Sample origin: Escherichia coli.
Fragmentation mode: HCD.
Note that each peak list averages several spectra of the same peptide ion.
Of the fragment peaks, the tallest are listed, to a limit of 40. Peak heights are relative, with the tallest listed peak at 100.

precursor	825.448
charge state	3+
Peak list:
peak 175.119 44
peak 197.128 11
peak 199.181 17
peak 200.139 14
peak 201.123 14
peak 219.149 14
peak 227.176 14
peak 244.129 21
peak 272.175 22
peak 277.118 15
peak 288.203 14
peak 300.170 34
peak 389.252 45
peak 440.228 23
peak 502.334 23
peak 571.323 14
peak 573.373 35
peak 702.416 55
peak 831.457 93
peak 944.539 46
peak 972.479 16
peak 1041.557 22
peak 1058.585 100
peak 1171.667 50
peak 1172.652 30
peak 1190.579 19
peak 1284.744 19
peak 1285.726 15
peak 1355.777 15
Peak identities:
175.12	y1 +R
288.20	y2 +L
389.25	y3 +T
502.33	y4 +I
573.37	y5 +A
702.42	y6 +E
831.46	y7 +E
944.54	y8 +L
1058.59	y9 +N
1171.67	y10 +L
1284.74	y11 +L
1355.78	y12 +A
300.17	b2 +IW
571.32	b5 +SAI
972.48	b10
1190.58	b12 +FA
1041.56	y9-NH3
440.23	b4-H2O
272.18	a2
199.18	internal LL-CO
227.18	internal LL
1172.65	y10 iso1
Best hit: IWSAIGATDGFALLNLEEAITLR
Probability correct: 99%
Molecular formula: C113H180N28O34; Calculated mass: 2473.3217 Da; Matched intensity: 88%; Backbone bonds with an ion: 15 of 22